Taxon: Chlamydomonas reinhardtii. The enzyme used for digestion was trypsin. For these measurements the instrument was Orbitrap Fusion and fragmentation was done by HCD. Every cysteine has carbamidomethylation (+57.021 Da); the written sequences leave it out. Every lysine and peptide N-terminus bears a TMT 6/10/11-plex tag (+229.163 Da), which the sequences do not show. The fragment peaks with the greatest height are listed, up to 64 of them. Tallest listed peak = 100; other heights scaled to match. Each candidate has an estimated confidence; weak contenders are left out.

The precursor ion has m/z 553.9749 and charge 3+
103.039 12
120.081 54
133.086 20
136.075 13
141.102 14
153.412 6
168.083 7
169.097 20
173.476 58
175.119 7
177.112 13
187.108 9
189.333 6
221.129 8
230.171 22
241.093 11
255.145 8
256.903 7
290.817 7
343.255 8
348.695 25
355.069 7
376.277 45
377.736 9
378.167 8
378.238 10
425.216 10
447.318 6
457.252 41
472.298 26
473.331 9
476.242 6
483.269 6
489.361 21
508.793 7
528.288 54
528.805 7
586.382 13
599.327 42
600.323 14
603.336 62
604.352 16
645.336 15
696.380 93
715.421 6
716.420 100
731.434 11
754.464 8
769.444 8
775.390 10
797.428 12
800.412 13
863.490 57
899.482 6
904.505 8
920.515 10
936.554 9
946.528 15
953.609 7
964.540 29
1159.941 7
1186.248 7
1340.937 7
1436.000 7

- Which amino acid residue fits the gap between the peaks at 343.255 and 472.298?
  Observed difference: 129.043. Matching residue: glutamate (E). Residue mass: 129.043.

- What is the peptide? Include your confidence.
  LEMIFTPAAGGAPR
P(correct): 0.99

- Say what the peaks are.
  175.119: y1; 457.252: y5; 528.288: y6; 599.327: y7; 696.380: y8; 348.695: y8^2; 797.428: y9; 343.255: b1; 472.298: b2; 603.336: b3; 716.420: b4; 863.490: b5; 964.540: b6; 255.145: y2-NH3; 946.528: b6-H2O; 141.102: internal-PA-CO; 169.097: internal-PA; 425.216: internal-PAAGGA; 120.081: imm F; 230.171: tag ion

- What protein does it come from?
  Isocitrate dehydrogenase [NADP] (CHLRE_04g214500v5, A0A2K3DTT8), residues 183 to 196.